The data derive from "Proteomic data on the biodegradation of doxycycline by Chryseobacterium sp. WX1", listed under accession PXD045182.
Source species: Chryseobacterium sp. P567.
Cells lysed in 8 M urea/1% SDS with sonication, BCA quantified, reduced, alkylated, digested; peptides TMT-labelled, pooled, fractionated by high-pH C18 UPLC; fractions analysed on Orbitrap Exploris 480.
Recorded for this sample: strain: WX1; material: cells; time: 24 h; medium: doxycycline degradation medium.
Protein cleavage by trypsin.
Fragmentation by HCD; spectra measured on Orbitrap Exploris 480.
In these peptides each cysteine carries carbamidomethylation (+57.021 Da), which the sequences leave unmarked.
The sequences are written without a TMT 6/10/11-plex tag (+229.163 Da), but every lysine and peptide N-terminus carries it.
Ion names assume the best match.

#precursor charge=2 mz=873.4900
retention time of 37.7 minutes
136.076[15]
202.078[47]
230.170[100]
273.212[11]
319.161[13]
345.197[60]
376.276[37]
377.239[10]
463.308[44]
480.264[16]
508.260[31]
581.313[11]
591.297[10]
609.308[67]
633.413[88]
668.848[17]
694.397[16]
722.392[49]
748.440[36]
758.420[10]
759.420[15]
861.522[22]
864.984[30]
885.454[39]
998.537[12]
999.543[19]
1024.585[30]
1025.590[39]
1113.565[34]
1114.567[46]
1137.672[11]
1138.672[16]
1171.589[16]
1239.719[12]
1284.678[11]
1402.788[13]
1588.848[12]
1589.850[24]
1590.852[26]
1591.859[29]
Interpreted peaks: 230.170 intact tag; 633.413 y4; 609.308 b3; 345.197 b1; 722.392 b4; 1114.567 b7+i; 463.308 y2; 885.454 b5; 376.276 y1; 748.440 y5; 1113.565 b7; 508.260 b2; 1024.585 y7; 864.984 prec-17^2; 861.522 y6; 694.397 a4; 480.264 a2; 136.076 imm(Y); 998.537 b6; 581.313 a3; 1137.672 y8; 591.297 b3-18
Hits:
1. DYTIYIDGISK [confident, 99%]
Share of listed intensity explained: 70% | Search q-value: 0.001 | From protein: Aminotransferase class I/II-fold pyridoxal phosphate-dependent enzyme (EU348_11375, A0A411DN26) | Location: 236-246 | Precursor neutral mass: 1744.965 Da | Order taken from the database: G8-I9